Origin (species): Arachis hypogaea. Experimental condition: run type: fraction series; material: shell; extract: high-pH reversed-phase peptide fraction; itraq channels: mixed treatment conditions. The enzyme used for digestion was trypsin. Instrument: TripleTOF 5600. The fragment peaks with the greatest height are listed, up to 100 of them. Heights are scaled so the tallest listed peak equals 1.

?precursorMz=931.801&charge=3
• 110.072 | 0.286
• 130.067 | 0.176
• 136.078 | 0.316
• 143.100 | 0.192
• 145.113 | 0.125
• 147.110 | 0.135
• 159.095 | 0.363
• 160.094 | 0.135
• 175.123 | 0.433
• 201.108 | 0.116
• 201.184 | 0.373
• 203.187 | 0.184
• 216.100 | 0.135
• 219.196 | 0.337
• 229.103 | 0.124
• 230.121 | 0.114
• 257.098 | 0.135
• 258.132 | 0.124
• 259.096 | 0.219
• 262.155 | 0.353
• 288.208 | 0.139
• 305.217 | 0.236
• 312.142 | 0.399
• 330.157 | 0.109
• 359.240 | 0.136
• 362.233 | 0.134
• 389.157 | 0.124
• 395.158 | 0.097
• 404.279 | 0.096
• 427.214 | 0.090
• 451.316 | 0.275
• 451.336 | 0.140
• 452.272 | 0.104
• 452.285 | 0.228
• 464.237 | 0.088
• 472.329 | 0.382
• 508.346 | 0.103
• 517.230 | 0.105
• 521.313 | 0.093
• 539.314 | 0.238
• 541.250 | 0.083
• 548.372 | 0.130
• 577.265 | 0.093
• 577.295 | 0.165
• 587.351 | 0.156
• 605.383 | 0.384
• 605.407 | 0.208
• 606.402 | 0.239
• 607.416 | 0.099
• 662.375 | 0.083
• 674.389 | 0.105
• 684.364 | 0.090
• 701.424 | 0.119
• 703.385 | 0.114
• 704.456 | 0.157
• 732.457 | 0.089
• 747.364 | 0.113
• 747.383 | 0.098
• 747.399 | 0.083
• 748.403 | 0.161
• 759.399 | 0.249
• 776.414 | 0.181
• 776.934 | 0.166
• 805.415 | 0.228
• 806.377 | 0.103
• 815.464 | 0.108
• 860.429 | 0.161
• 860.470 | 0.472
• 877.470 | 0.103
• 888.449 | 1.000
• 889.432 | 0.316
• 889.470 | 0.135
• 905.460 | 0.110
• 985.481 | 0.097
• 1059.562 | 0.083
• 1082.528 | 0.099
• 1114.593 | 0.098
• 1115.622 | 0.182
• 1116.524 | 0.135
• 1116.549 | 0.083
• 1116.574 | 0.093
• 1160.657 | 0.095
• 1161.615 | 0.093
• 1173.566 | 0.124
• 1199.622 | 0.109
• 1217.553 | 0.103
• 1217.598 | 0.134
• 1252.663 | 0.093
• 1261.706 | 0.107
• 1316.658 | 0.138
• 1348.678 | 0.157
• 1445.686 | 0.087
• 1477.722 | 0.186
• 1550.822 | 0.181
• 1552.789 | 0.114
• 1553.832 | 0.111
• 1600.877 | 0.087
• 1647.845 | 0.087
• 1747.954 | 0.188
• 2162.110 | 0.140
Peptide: [iTRAQ8plex]-FSYGEPMTVESTTQALC[Carbamidomethyl]DLALR - secure
PTMs: an iTRAQ 8-plex tag on the N-terminus and carbamidomethylation on C17
Calculated mass: 2792.3668 Da
Intensity explained: 27%
Backbone bonds with an ion: 16 of 21
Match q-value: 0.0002
Neutral mass: 2792.381 Da
Stretches of unproven order: Y3-G4, S11-T13, Q14-A15, L21-R22
Assigned peaks: 888.449 is b5 | 860.470 is y7 | 472.329 is y4 | 136.078 is immonium Y | 759.399 is b4 | 539.314 is b2 | 452.285 is b1 | 1477.722 is y13 | 1348.678 is y12 | 587.351 is y5 | 288.208 is y2 | 1316.658 is b9 | 359.240 is y3 | 1116.524 is b7 | 1217.598 is b8 | 674.389 is a3 | 747.383 is y6 | 985.481 is b6 | 684.364 is b3-H2O | 1445.686 is b10 | 1059.562 is y9